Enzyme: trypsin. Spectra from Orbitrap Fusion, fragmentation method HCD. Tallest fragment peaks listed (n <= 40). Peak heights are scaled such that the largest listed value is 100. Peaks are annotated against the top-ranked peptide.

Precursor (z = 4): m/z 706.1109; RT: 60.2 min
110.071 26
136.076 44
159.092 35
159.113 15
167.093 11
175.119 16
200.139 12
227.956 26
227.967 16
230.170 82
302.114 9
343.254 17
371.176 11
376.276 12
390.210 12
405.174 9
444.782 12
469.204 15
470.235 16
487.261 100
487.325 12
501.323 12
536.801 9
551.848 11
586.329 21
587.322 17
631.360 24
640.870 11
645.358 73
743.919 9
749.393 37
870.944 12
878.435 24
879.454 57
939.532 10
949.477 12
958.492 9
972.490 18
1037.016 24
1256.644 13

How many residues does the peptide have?
21 residues in total.

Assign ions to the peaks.
immonium Y: 136.076
immonium W: 159.092
y1: 175.119
tag ion: 230.170
int(DW): 302.114
b1: 343.254
y4: 390.210
int(PQQD): 469.204
y5-NH3: 470.235
y5: 487.261
y6: 586.329
b3: 587.322
b8^2+: 645.358
y7: 749.393
b12-NH3^2+: 870.944
y8: 878.435
b12^2+: 879.454
b13^2+: 972.490
b14^2+: 1037.016

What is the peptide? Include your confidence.
  [+229.1629]-LEDNSGSK[+229.1629]PQQDWEYVPSAGR (prob. 0.99)

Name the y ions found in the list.
y1, y4, y5, y6, y7 and y8.

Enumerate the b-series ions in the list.
b1, b3, b8, b12, b13 and b14.

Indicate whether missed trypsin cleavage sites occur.
Zero.

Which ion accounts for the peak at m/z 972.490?
The ion observed at m/z 972.490 is b13^2+. It represents the first 13 residues (LEDNSGSKPQQDW), charge 2+.